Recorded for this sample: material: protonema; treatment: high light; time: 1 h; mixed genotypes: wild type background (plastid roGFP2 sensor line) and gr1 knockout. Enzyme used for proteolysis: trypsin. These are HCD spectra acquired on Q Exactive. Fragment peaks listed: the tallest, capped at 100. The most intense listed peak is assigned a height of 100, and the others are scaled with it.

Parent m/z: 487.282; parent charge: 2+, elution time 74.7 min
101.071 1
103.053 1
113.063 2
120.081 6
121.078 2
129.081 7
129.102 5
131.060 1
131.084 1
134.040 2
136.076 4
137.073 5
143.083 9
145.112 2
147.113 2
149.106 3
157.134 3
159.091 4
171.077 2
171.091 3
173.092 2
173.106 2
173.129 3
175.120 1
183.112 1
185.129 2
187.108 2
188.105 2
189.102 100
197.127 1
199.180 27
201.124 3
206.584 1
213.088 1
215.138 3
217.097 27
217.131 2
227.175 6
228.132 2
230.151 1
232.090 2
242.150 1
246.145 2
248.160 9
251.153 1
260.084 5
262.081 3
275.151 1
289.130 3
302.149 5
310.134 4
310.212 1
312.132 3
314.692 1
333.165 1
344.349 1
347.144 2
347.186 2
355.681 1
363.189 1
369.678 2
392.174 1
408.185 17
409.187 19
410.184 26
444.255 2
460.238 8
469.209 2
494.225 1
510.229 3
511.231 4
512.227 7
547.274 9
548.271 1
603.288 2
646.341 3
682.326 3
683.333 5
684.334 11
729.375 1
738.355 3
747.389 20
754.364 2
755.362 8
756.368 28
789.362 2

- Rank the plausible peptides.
  1. LITVSPDTK (99%)

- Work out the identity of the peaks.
  a2 199.180; y7 747.389; y5 547.274; y2 248.160; y4 460.238; b2 227.175; y1-H2O 129.102; y6 646.341; y1 147.113; y7-H2O 729.375; b3-H2O 310.212; y3 363.189; y2-H2O 230.151

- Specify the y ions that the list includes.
  y1, y2, y3, y4, y5, y6 and y7.